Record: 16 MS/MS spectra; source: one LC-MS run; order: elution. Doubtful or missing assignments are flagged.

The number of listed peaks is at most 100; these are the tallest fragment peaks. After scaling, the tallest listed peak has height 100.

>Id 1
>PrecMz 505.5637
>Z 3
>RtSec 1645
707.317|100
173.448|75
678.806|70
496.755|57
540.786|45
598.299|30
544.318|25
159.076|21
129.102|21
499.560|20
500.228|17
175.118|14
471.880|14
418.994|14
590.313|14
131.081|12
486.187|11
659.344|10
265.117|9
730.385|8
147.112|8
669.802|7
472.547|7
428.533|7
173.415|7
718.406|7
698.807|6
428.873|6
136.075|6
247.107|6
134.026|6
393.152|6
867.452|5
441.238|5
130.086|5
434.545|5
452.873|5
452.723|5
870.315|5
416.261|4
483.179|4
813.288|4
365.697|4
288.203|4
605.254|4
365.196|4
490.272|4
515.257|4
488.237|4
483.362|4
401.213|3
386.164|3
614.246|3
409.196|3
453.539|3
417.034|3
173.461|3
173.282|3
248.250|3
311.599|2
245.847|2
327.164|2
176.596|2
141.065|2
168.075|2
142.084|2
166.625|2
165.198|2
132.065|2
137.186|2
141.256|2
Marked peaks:
175.118	y1 +R
288.203	y2 +I
416.261	y3 +Q
544.318	y4 +Q
659.344	y5 +D
730.385	y6 +A
365.697	y6++
867.452	y7 +H
540.786	y9++ +GR
598.299	y10++ +D
678.806	y11++ +C[+58.0055]
452.873	y11+++
707.317	y12++ +G
471.880	y12+++
159.076	b2 +TG
393.152	b7++
486.187	b9++ +AD
614.246	b11++ +QQ
669.802	y11-H2O++
698.807	y12-NH3++
141.065	b2-H2O
131.081	a2
499.560	p-H2O+++
Potential peptides:
* TGC[+58.0055]DGRHADQQIR (probable)

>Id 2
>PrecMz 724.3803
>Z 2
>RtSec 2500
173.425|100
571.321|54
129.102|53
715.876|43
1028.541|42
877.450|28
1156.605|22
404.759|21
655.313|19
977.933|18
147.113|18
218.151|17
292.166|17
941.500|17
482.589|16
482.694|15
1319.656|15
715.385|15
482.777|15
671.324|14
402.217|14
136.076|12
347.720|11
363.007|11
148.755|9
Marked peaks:
147.113	y1 +K
218.151	y2 +A
571.321	y6
941.500	y9 +EQL
1028.541	y10 +S
1156.605	y11 +Q
1319.656	y12 +Y
292.166	b2 +KY
877.450	b7
129.102	y1-H2O
402.217	b3-H2O
715.385	p-H2O++
715.876	p-NH3++
136.076	imm. Y
Potential peptides:
* KYQSEQLPAANAK (secure)

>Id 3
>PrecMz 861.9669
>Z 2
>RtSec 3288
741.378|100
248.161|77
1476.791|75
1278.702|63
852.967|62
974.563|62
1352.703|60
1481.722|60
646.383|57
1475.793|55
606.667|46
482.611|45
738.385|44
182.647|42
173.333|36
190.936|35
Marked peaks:
248.161	y2 +TK
1352.703	y12
1481.722	y13 +E
741.378	y13++
1475.793	b13
738.385	b13++
852.967	p-H2O++
1476.791	b13 13C
Potential peptides:
* LKEYSEGLKNDVVTK (uncertain)

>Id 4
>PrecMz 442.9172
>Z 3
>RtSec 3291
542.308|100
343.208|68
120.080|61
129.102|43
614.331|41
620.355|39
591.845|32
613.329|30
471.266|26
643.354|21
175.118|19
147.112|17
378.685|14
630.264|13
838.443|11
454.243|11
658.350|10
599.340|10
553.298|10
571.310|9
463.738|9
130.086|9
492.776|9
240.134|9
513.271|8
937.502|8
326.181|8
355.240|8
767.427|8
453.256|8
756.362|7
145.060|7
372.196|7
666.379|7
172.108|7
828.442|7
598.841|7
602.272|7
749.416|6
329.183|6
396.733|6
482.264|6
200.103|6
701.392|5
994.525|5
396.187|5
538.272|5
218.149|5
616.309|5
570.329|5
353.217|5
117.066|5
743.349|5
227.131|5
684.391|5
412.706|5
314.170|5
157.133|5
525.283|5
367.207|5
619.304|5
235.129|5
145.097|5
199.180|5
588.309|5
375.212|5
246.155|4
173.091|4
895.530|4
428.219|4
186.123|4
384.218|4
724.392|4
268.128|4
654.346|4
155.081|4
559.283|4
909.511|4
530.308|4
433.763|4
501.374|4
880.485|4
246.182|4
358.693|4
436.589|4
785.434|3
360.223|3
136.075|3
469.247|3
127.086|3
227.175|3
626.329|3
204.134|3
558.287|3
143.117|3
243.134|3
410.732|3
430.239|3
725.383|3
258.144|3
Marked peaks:
175.118	y1 +R
246.155	y2 +A
343.208	y3 +P
172.108	y3++
471.266	y4 +Q
542.308	y5 +A
643.354	y6 +T
258.144	b2 +EK
571.310	b5 +LEA
684.391	b6 +L
785.434	b7 +T
326.181	y3-NH3
453.256	y4-H2O
454.243	y4-NH3
626.329	y6-NH3
240.134	b2-H2O
353.217	b3-H2O
482.264	b4-H2O
553.298	b5-H2O
666.379	b6-H2O
767.427	b7-H2O
384.218	b7-H2O++
314.170	internal LEA
Potential peptides:
* EKLEALTAQPAR (secure)

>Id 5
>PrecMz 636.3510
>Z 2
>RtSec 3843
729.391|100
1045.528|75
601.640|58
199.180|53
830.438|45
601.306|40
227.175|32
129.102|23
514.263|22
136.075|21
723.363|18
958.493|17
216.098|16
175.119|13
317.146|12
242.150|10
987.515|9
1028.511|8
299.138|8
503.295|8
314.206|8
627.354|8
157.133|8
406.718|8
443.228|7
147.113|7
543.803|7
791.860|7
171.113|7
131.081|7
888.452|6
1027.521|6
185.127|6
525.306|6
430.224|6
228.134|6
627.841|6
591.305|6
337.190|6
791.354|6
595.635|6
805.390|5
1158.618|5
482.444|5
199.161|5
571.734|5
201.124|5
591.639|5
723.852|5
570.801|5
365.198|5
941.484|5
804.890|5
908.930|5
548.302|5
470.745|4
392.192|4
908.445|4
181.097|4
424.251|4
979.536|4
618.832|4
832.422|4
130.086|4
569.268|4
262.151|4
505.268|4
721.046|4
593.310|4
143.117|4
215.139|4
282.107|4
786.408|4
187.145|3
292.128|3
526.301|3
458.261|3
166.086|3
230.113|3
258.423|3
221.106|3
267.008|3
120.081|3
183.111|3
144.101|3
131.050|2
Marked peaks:
175.119	y1 +R
262.151	y2 +S
503.295	y4 +QL
729.391	y6 +PE
365.198	y6++
830.438	y7 +T
958.493	y8 +Q
1045.528	y9 +S
1158.618	y10 +L
227.175	b2 +IL
314.206	b3 +S
406.718	y7-H2O++
470.745	y8-H2O++
1027.521	y9-H2O
1028.511	y9-NH3
514.263	y9-H2O++
570.801	y10-H2O++
424.251	b4-H2O
525.306	b5-H2O
199.180	a2
627.354	p-H2O++
627.841	p-NH3++
183.111	internal LS-H2O
201.124	internal LS
216.098	internal SQ
230.113	internal QT
242.150	internal QL
317.146	internal SQT
Potential peptides:
* ILSQTPEQLSR (secure)

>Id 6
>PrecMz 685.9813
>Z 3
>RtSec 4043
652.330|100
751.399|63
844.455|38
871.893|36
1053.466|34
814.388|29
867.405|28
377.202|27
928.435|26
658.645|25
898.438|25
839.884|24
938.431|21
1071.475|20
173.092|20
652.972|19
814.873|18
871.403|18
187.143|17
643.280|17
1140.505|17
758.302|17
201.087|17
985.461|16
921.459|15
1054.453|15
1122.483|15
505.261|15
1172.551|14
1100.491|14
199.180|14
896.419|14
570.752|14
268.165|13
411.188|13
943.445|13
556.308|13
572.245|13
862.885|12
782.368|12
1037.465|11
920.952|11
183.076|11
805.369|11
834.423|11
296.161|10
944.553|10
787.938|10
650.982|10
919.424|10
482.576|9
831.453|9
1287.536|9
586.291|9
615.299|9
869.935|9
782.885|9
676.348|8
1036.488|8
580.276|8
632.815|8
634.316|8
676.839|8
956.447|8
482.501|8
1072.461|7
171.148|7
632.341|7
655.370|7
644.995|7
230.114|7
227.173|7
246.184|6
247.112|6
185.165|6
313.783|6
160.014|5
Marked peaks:
377.202	y3 +TEK
505.261	y4 +Q
652.330	y5 +F
751.399	y6 +V
898.438	y7 +M(ox)
985.461	y8 +S
1100.491	y9 +D
814.388	y14++
871.893	y15++ +D
928.435	y16++ +I
201.087	b2 +EA
956.447	b9
1071.475	b10 +D
634.316	y5-H2O
805.369	y14-H2O++
839.884	y15-CH4SO++
862.885	y15-H2O++
919.424	y16-H2O++
183.076	b2-H2O
296.161	b3-H2O
411.188	b4-H2O
867.405	b8-H2O
938.431	b9-H2O
1053.466	b10-H2O
1054.453	b10-NH3
1140.505	b11-H2O
570.752	b11-H2O++
1287.536	b12-H2O
173.092	a2
230.114	internal QT
247.112	internal M(ox)V
Potential peptides:
* EAIDARNDADSM(ox)VFQTEK (secure)

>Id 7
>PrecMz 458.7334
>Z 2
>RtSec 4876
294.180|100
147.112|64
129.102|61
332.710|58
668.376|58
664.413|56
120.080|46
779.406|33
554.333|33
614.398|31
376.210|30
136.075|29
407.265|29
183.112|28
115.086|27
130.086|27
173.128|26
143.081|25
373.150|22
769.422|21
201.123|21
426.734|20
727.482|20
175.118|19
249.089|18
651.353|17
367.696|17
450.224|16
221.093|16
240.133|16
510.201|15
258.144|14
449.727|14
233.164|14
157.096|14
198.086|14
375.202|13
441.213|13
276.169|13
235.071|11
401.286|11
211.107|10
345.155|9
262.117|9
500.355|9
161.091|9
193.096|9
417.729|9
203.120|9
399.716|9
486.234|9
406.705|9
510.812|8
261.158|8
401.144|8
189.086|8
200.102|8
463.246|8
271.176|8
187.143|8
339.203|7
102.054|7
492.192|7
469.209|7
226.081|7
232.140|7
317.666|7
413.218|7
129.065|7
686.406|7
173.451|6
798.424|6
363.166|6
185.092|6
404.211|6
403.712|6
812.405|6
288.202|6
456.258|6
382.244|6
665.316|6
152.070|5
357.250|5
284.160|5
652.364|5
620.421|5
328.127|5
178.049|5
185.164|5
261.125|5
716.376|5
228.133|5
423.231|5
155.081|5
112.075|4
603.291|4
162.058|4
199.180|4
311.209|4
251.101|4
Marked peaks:
147.112	y1 +K
294.180	y2 +F
407.265	y3 +I
554.333	y4 +F
668.376	y5 +N
769.422	y6 +T
249.089	b2 +M(ox)T
510.201	b4 +NF
129.102	y1-H2O
130.086	y1-NH3
276.169	y2-H2O
651.353	y5-NH3
376.210	y6-H2O++
185.092	b2-CH4SO
492.192	b4-H2O
221.093	a2
426.734	p-CH4SO++
449.727	p-H2O++
450.224	p-NH3++
345.155	internal TNF-H2O
363.166	internal TNF
375.202	internal NFI
120.080	imm. F
Potential peptides:
* M(ox)TNFIFK (secure)

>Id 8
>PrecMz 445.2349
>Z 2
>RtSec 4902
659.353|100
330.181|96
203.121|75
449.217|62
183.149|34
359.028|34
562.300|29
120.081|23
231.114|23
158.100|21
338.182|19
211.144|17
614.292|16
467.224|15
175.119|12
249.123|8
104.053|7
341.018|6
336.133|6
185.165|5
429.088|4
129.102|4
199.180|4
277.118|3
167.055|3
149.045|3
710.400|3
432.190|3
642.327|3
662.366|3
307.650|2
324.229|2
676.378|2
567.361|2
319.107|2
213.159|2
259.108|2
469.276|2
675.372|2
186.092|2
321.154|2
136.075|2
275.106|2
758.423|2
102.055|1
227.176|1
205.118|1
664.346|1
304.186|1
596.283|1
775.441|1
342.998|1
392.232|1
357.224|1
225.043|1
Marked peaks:
175.119	y1 +R
336.133	y2 +C[+58.0055]
449.217	y3 +I
562.300	y4 +I
659.353	y5 +P
330.181	y5++
758.423	y6 +V
231.114	b2 +MV
319.107	y2-NH3
432.190	y3-NH3
642.327	y5-NH3
203.121	a2
183.149	internal PI-CO
199.180	internal II-CO
211.144	internal PI
227.176	internal II
275.106	internal IC[+58.0055]
324.229	internal PII
104.053	imm. M
Potential peptides:
* MVPIIC[+58.0055]R (probable)

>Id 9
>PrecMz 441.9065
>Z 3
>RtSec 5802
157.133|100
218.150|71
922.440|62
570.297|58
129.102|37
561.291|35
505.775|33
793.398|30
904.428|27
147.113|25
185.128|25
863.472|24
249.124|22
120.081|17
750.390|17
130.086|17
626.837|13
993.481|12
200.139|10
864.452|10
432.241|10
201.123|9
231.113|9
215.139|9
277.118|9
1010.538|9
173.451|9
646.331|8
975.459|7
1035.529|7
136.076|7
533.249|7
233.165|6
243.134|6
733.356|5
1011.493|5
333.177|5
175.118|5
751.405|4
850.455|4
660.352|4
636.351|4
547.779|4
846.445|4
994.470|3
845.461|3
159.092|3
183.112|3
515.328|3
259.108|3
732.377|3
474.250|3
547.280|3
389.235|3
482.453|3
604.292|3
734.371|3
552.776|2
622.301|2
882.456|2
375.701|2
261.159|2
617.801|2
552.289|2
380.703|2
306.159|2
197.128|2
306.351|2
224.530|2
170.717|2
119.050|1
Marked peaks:
147.113	y1 +K
218.150	y2 +A
333.177	y3 +D
636.351	y5 +RF
750.390	y6 +N
375.701	y6++
863.472	y7 +L
432.241	y7++
1010.538	y8 +F
505.775	y8++
570.297	y9++ +E
626.837	y10++ +L
185.128	b2 +AL
129.102	y1-H2O
130.086	y1-NH3
200.139	y2-H2O
201.123	y2-NH3
732.377	y6-H2O
733.356	y6-NH3
845.461	y7-H2O
846.445	y7-NH3
561.291	y9-H2O++
157.133	a2
215.139	internal LE-CO
233.165	internal FL-CO
243.134	internal LE
249.124	internal EF-CO
259.108	internal EF-H2O
261.159	internal FL
277.118	internal EF
533.249	internal NRFD
120.081	imm. F
Potential peptides:
* ALEFLNRFDAK (secure)

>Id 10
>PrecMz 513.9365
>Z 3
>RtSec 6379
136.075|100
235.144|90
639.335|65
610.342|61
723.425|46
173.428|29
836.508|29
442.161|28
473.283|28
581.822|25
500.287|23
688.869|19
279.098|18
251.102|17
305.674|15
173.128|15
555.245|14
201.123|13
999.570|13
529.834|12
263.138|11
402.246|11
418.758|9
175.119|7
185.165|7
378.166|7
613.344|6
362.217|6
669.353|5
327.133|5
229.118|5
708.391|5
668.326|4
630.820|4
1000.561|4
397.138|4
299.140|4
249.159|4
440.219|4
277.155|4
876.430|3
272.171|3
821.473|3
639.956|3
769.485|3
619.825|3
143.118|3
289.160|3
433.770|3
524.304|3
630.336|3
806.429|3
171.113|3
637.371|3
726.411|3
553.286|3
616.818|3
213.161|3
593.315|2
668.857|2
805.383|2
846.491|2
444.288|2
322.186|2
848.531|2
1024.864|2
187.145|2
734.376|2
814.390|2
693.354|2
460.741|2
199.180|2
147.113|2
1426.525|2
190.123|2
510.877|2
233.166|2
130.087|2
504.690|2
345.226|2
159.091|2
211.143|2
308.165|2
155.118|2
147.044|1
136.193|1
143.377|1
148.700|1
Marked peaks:
175.119	y1 +R
289.160	y2 +N
402.246	y3 +L
473.283	y4 +A
610.342	y5 +H
305.674	y5++
723.425	y6 +L
362.217	y6++
836.508	y7 +L
418.758	y7++
999.570	y8 +Y
500.287	y8++
581.822	y9++ +Y
639.335	y10++ +D
688.869	y11++ +V
263.138	b2 +YV
378.166	b3 +D
593.315	y5-NH3
630.336	y10-H2O++
630.820	y10-NH3++
235.144	a2
249.159	internal YL-CO
251.102	internal DY-CO
277.155	internal YL
279.098	internal DY
299.140	internal YY-CO
322.186	internal LHA
327.133	internal YY
440.219	internal YYL
442.161	internal DYY
555.245	internal DYYL
136.075	imm. Y
Potential peptides:
* YVDYYLLHALNR (secure)

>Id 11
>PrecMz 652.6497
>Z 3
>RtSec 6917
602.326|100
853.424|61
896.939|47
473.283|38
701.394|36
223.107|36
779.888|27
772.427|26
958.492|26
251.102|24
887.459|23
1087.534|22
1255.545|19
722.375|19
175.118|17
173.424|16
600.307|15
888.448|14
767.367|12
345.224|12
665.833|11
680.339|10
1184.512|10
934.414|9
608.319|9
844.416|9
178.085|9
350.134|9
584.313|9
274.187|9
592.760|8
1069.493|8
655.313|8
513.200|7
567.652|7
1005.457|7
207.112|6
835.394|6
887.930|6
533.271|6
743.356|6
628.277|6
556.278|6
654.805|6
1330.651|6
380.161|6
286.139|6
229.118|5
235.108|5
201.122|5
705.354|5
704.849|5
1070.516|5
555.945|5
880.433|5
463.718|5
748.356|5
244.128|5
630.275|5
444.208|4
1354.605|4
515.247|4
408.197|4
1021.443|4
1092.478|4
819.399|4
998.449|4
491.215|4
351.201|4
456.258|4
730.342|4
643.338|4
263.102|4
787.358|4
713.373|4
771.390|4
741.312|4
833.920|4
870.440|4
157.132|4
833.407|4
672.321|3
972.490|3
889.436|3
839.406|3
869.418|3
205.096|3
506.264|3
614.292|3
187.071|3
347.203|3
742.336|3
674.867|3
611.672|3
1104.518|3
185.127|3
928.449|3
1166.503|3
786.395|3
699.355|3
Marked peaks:
175.118	y1 +R
274.187	y2 +V
345.224	y3 +A
473.283	y4 +Q
602.326	y5 +E
701.394	y6 +V
351.201	y6++
772.427	y7 +A
887.459	y8 +D
958.492	y9 +A
1087.534	y10 +E
608.319	y11++ +K
1330.651	y12 +D
665.833	y12++
722.375	y13++ +L
779.888	y14++ +D
853.424	y15++ +F
896.939	y16++ +S
251.102	b2 +YS
513.200	b4 +FD
741.312	b6 +LD
998.449	b8 +KE
1069.493	b9 +A
1184.512	b10 +D
592.760	b10++
1255.545	b11 +A
628.277	b11++
1354.605	b12 +V
742.336	b13++ +E
456.258	y4-NH3
584.313	y5-H2O
870.440	y8-NH3
1070.516	y10-NH3
713.373	y13-H2O++
844.416	y15-H2O++
887.930	y16-H2O++
380.161	b3-H2O
491.215	b8-NH3++
1166.503	b10-H2O
223.107	a2
187.071	internal AD
201.122	internal DL-CO
207.112	internal SF-CO
229.118	internal DL
235.108	internal SF
244.128	internal DK
263.102	internal FD
286.139	internal DAV
350.134	internal SFD
444.208	internal DKEA
Potential peptides:
* YSFDLDKEADAVEQAVR (secure)

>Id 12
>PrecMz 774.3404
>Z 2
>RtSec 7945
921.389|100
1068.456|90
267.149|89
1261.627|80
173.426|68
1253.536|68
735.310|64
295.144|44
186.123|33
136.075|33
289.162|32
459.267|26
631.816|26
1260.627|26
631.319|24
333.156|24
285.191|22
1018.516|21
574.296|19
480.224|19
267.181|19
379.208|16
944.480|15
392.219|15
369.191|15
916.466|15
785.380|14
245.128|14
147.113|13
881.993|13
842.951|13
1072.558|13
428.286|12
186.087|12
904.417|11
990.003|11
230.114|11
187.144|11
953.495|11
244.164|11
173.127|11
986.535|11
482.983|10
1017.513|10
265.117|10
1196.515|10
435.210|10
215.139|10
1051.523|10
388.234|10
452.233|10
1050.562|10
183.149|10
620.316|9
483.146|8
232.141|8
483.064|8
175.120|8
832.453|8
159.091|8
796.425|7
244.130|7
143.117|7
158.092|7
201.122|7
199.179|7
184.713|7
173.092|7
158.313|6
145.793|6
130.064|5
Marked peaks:
175.120	y1 +R
232.141	y2 +G
289.162	y3 +G
388.234	y4 +V
459.267	y5 +A
574.296	y6 +D
735.310	y7 +C[+58.0055]
921.389	y8 +W
1068.456	y9 +F
1196.515	y10 +Q
1253.536	y11 +G
295.144	b2 +FF
480.224	b4 +GQ
158.092	y1-NH3
267.149	a2
186.087	internal GQ
333.156	internal FGQ
159.091	imm. W
Potential peptides:
* FFGQFWC[+58.0055]DAVGGR (probable)

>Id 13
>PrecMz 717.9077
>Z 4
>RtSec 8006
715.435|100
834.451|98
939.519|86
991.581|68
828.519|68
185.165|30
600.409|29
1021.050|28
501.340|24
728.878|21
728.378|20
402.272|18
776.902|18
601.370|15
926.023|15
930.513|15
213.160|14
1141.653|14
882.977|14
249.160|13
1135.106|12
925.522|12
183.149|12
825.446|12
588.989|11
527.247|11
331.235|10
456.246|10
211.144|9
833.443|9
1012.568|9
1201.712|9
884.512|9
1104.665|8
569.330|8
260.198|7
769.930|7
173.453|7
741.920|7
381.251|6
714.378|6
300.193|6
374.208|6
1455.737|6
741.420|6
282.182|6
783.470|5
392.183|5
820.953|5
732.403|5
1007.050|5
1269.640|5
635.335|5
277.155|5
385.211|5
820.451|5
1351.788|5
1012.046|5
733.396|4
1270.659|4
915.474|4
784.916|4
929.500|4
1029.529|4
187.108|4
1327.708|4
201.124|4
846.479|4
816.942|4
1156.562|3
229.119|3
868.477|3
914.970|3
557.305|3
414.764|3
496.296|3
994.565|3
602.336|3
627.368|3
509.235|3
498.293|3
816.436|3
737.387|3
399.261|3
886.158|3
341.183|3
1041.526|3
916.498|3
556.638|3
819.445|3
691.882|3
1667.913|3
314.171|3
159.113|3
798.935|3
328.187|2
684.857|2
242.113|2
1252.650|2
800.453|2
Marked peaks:
260.198	y2 +LK
331.235	y3 +A
402.272	y4 +A
501.340	y5 +V
600.409	y6 +V
715.435	y7 +D
828.519	y8 +L
414.764	y8++
991.581	y9 +Y
496.296	y9++
1104.665	y10 +L
1201.712	y11 +P
601.370	y11++
886.158	y25+++
213.160	b2 +VI
300.193	b3 +S
399.261	b4 +V
627.368	b6 +LD
783.470	b7 +R
884.512	b8 +T
1141.653	b10 +KE
691.882	b13++ +PGS
741.420	b14++ +V
769.930	b15++ +G
1667.913	b16 +E
834.451	b16++
556.638	b16+++
882.977	b17++ +P
588.989	b17+++
939.519	b18++ +L
1021.050	b19++ +Y
1135.106	b21++ +LD
282.182	b3-H2O
381.251	b4-H2O
498.293	b9-NH3++
825.446	b16-H2O++
930.513	b18-H2O++
1012.046	b19-H2O++
185.165	a2
159.113	internal SV-CO
183.149	internal PL-CO
187.108	internal SV
201.124	internal IS
211.144	internal PL
229.119	internal LD
242.113	internal PGS
249.160	internal LY-CO
277.155	internal LY
314.171	internal DVV
328.187	internal VLD
341.183	internal PGSV
374.208	internal PLY
385.211	internal DVVA
392.183	internal YLD
456.246	internal TKEP
527.247	internal PGSVGE
741.920	b14++ 13C
Potential peptides:
* VISVLDRTKEPGSVGEPLYLDVVAALK (secure)

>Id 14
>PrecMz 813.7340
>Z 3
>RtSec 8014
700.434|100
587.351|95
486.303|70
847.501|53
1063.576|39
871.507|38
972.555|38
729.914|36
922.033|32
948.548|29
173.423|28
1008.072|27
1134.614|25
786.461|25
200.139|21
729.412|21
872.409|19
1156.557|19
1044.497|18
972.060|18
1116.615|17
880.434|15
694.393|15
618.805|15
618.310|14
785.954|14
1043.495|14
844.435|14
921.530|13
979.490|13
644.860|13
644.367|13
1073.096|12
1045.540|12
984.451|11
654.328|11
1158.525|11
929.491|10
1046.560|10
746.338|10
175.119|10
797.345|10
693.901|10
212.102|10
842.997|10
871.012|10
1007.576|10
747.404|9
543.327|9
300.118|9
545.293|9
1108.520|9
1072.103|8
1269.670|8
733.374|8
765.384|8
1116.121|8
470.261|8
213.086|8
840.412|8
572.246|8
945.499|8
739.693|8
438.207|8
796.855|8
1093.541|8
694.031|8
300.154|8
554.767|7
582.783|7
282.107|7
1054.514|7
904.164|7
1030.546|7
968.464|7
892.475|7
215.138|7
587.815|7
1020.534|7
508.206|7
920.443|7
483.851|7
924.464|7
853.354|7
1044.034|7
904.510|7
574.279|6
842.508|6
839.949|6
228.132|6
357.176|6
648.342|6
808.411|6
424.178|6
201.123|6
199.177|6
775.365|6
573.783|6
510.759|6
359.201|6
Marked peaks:
175.119	y1 +R
486.303	y4 +PTL
587.351	y5 +T
700.434	y6 +L
847.501	y7 +F
948.548	y8 +T
1063.576	y9 +D
1134.614	y10 +A
200.139	b2 +AK
572.246	b5 +C[+58.0055]PN
984.451	b9
796.855	b15++
1046.560	y9-NH3
1116.615	y10-H2O
853.354	b8-H2O
282.107	internal PDS-H2O
300.118	internal PDS
300.154	internal TPT
Potential peptides:
* AKC[+58.0055]PNPDSISSFADTFLTPTLR (probable)

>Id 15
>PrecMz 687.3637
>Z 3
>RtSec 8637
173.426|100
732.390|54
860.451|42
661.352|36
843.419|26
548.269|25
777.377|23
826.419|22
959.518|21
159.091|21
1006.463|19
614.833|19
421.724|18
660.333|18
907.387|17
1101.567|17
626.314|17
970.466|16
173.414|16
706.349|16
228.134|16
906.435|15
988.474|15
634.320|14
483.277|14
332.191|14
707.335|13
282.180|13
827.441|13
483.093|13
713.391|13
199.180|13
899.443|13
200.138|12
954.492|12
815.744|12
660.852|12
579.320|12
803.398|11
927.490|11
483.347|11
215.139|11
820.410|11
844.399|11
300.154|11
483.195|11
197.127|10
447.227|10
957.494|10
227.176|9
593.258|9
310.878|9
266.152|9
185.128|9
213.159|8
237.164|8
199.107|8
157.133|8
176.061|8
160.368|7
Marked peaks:
332.191	y3 +GQK
548.269	y5 +TD
661.352	y6 +L
732.390	y7 +A
860.451	y8 +Q
959.518	y9 +V
988.474	b9
1101.567	b10 +L
843.419	y8-NH3
421.724	y8-H2O++
282.180	b3-H2O
970.466	b9-H2O
Potential peptides:
* ISVLTTEDELVQALTDGQK (probable)

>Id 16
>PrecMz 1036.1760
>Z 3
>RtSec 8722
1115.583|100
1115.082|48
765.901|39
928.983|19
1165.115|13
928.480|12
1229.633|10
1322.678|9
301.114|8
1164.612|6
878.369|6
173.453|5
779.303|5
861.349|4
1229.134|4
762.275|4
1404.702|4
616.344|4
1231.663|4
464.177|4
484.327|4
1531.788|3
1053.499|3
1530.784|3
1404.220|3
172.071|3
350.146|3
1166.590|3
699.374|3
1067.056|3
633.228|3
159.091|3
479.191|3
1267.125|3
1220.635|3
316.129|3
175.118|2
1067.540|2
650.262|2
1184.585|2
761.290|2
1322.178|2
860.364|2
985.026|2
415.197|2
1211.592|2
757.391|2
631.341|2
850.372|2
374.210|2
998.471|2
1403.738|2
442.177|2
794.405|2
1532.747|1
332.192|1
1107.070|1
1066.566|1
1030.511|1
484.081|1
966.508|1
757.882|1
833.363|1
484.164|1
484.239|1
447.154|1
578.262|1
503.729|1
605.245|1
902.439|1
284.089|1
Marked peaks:
175.118	y1 +R
484.327	y4 +PIV
1231.663	y10
616.344	y10++
1530.784	y13 +PSD
765.901	y13++
928.480	y16++ +PID
985.026	y17++ +L
1066.566	y18++ +Y
1115.082	y19++ +P
1164.612	y20++ +V
1229.134	y21++ +E
1322.178	y22++ +W
172.071	b2 +NG
301.114	b3 +E
464.177	b4 +Y
650.262	b5 +W
779.303	b6 +E
878.369	b7 +V
757.391	y13-NH3++
1220.635	y21-NH3++
284.089	b3-NH3
447.154	b4-NH3
633.228	b5-NH3
761.290	b6-H2O
762.275	b6-NH3
860.364	b7-H2O
861.349	b7-NH3
850.372	a7
1030.511	p-NH3+++
316.129	internal WE
374.210	internal PYL
415.197	internal WEV
479.191	internal EYW
578.262	internal YWEV
699.374	internal PYLPID
159.091	imm. W
928.983	y16++ 13C
1115.583	y19++ 13C
1165.115	y20++ 13C
1229.633	y21++ 13C
1531.788	y13 13C
Potential peptides:
* NGEYWEVPYLPIDPSDIGREYEPIVR (secure)

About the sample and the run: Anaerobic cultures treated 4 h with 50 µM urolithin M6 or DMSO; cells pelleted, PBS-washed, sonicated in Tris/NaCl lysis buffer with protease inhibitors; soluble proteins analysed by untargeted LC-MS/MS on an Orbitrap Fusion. Sample details: material: cell lysate; treatment: vehicle (DMSO); time: 4 h. Peptides were produced with trypsin as the protease. The instrument in this experiment was Orbitrap Fusion.